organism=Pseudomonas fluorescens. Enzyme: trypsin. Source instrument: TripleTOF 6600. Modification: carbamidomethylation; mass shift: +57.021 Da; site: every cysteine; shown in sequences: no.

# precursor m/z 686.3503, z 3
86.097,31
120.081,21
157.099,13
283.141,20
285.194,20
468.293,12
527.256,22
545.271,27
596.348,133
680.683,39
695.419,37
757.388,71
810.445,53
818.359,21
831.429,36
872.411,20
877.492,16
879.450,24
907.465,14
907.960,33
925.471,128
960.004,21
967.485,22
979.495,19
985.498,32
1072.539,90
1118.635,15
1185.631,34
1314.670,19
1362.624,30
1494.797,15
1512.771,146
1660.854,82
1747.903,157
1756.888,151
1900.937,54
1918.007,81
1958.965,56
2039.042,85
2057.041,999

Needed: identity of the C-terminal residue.
That is lysine (K).

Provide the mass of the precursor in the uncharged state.
Multiplying (m/z − 1.00728) by 3 gives a neutral mass of 2056.029 Da.

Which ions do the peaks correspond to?
y4	468.29
y6 +GA	596.35
y7 +V	695.42
y8 +D	810.45
y9 +D	925.47
y10 +F	1072.54
y11 +L	1185.63
y12 +E	1314.67
y14 +PT	1512.77
y16 +PF	1756.89
y17 2+ +G	907.47
y18 +S	1900.94
y19 2+ +G	979.50
b2 +VG	157.10
b6	545.27
b9 +PTE	872.41
b10 +L	985.50
b13 +FDD	1362.62
b4-H2O	283.14
b6-H2O	527.26
b10-H2O	967.49
precursor-NH3 3+	680.68
precursor	2057.04
immonium L/I	86.10
immonium F	120.08

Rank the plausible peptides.
VGSGPFPTELFDDVGAHLAK [0.99]